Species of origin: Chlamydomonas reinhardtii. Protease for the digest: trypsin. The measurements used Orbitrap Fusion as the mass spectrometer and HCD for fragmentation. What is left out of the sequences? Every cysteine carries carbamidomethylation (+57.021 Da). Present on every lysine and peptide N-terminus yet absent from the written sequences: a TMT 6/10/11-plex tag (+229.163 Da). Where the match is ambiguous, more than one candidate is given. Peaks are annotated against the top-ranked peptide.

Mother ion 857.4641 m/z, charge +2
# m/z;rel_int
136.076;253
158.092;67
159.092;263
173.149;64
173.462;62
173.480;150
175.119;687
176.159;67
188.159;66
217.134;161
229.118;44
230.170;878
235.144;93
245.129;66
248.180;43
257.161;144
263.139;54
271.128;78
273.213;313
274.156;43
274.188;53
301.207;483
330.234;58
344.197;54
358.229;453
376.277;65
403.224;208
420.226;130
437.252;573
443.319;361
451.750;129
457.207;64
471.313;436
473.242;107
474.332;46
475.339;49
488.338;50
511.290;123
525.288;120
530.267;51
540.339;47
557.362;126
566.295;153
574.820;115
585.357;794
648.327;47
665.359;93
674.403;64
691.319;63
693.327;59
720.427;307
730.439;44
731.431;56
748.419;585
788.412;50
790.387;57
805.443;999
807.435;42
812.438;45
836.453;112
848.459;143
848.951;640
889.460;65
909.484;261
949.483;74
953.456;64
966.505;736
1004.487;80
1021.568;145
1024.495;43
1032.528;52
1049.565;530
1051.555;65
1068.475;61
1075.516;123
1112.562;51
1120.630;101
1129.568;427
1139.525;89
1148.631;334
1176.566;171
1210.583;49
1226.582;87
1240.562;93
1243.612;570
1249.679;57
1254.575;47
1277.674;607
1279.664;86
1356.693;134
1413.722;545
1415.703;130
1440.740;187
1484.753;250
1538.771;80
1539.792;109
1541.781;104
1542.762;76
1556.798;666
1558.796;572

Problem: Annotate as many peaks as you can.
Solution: imm(Y) at 136.076 | y1-NH3 at 158.092 | y1 at 175.119 | internal PF-CO at 217.134 | internal VE at 229.118 | whole tag at 230.170 | internal YV-CO at 235.144 | internal PF at 245.129 | y2-NH3 at 257.161 | internal YV at 263.139 | a1 at 273.213 | y2 at 274.188 | b1 at 301.207 | a2 at 330.234 | internal PFV at 344.197 | b2 at 358.229 | y3-NH3 at 420.226 | y3 at 437.252 | a3 at 443.319 | b3 at 471.313 | internal PFVE at 473.242 | a4 at 557.362 | y4 at 566.295 | b4 at 585.357 | y5 at 665.359 | a5 at 720.427 | b5 at 748.419 | b6-NH3 at 788.412 | b6 at 805.443 | y6 at 812.438 | p-H2O 2+ at 848.459 | p-NH3 2+ at 848.951 | y7 at 909.484 | y8-NH3 at 949.483 | y8 at 966.505 | a8 at 1021.568 | b8-NH3 at 1032.528 | b8 at 1049.565 | a9 at 1120.630 | y9 at 1129.568 | b9 at 1148.631 | y10-NH3 at 1226.582 | y10 at 1243.612 | a10 at 1249.679 | b10 at 1277.674 | y11 at 1356.693 | y12 at 1413.722 | b11 at 1440.740

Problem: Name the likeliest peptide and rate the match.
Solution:
1. AGLNYGPFVEYVR - firm

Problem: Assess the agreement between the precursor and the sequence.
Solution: The error is +2.8 ppm, given a calculated m/z of 857.4617.

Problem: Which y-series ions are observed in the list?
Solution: y1, y2, y3, y4, y5, y6, y7, y8, y9, y10, y11 and y12.

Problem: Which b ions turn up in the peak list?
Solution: b1, b2, b3, b4, b5, b6, b8, b9, b10 and b11.